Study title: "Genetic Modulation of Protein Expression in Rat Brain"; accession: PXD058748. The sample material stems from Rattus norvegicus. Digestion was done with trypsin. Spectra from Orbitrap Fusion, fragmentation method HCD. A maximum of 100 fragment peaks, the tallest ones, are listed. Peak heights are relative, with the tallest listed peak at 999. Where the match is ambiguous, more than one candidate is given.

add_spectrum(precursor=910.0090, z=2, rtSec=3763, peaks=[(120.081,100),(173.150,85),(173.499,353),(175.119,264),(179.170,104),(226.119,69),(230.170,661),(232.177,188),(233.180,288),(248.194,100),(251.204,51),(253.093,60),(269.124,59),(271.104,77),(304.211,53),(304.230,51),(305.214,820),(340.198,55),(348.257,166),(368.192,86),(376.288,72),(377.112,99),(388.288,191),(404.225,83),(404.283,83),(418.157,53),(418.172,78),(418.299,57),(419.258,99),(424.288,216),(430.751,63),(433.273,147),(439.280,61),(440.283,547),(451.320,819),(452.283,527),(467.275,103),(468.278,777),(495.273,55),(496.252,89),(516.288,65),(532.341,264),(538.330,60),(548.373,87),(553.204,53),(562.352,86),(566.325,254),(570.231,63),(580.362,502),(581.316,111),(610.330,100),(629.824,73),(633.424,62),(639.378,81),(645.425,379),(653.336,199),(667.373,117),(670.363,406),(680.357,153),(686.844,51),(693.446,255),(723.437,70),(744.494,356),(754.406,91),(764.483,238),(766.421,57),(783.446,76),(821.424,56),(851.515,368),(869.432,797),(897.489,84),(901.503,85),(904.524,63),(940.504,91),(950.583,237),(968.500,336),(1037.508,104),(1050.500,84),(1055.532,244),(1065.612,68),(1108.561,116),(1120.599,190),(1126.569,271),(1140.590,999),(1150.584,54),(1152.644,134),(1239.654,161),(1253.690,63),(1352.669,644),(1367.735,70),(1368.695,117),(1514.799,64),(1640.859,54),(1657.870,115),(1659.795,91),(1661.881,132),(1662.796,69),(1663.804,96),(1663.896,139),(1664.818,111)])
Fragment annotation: 120.081 F immonium, 305.214 intact tag, 418.157 int. NTSD, 424.288 a1, 451.320 y1, 452.283 b1, 538.330 a2, 562.352 y2-H2O, 566.325 b2, 580.362 y2, 639.378 a3, 667.373 b3, 693.446 y3, 754.406 b4, 764.483 y4, 851.515 y5, 869.432 b5, 901.503 prec-NH3^2, 940.504 a6, 950.583 y6, 968.500 b6, 1055.532 b7, 1065.612 y7, 1108.561 b8-H2O, 1126.569 b8, 1152.644 y8, 1239.654 b9, 1253.690 y9, 1367.735 y10, 1368.695 b10
Best hit: [+304.2071]-FNTSDVSAIEK[+304.2071]
Assignment confidence: very high
Modifications: a TMTpro tag on the N-terminus and a TMTpro tag on K11; Precursor mass error: +0.8 ppm; Share of listed intensity explained: 40%; Cleavages seen: 10 of 10; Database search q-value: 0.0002; Protein: Hexokinase-1 (Hk1, P05708); Precursor neutral mass: 1818.003 Da; Stretches of unproven order: none